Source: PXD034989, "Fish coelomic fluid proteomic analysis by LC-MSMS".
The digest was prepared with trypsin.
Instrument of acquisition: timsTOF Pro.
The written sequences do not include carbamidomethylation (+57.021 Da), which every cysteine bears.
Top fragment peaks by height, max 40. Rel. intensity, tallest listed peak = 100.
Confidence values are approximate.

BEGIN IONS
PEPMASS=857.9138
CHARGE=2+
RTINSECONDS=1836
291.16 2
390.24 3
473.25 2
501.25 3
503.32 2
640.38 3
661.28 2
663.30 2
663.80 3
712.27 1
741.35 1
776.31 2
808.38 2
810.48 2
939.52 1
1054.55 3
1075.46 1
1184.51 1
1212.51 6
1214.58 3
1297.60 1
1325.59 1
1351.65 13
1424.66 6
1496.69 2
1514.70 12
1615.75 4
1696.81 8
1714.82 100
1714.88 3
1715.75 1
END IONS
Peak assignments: 291.16 -> y3 +GSK, 390.24 -> y4 +V, 503.32 -> y5 +L, 640.38 -> y6 +H, 810.48 -> y8 +GL, 939.52 -> y9 +E, 1054.55 -> y10 +D, 1214.58 -> y11 +C, 1351.65 -> y12 +H, 1514.70 -> y13 +Y, 1615.75 -> y14 +T, 808.38 -> y14^2, 501.25 -> b4, 661.28 -> b5 +C, 776.31 -> b6 +D, 1075.46 -> b9 +EGL, 1212.51 -> b10 +H, 1325.59 -> b11 +L, 663.30 -> b11^2, 1424.66 -> b12 +V, 741.35 -> b13^2 +G, 1496.69 -> y13-H2O, 473.25 -> a4, 1184.51 -> a10, 1297.60 -> a11, 1714.82 -> parent, 663.80 -> b11^2 13C
Top hit: VTYHCDEGLHLVGSK (99%)
Chemical formula: C74H115N21O24S
Intensity explained: 93%
Bonds covered: 12 of 14
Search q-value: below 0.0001
Protein: C3/C5 convertase (LOC115154834, A0A673Y0J7)
Position in protein: 182-196